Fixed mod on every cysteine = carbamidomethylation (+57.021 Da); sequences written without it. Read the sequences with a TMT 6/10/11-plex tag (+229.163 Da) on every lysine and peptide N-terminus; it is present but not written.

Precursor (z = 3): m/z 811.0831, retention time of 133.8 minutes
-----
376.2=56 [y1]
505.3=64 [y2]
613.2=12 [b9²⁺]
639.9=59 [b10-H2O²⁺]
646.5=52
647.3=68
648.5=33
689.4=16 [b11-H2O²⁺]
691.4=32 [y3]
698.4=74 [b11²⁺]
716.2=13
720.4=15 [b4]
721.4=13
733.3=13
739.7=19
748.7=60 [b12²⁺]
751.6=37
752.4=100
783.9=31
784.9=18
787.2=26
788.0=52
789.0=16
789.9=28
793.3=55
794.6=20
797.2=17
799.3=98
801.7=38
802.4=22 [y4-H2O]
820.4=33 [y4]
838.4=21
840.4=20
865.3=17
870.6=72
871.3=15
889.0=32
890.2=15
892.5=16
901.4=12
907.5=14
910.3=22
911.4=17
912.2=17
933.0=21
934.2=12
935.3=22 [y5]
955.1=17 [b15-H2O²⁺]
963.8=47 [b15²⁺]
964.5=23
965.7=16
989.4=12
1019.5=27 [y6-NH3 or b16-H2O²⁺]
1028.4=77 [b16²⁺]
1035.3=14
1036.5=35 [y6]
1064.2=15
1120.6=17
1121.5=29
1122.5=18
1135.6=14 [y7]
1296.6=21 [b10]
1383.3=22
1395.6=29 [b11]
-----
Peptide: TFLETSTDTAVTN(deam)EWEK
Conf.: 98%
Cleavages seen: 9 of 16
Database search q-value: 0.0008
Species: Homo sapiens
Residues the ladder does not order: T1-E4, T5-T9

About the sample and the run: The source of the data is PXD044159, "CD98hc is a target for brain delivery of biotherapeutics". Species: Homo sapiens. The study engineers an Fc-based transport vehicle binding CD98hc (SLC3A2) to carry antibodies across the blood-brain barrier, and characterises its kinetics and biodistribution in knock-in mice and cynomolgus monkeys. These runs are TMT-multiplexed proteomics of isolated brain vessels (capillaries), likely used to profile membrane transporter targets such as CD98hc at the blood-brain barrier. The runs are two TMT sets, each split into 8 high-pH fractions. Digest: trypsin. Peptides were fragmented with CID and the spectra were recorded on Orbitrap Fusion. Low-resolution MS/MS; allow 0.5 m/z on fragment masses.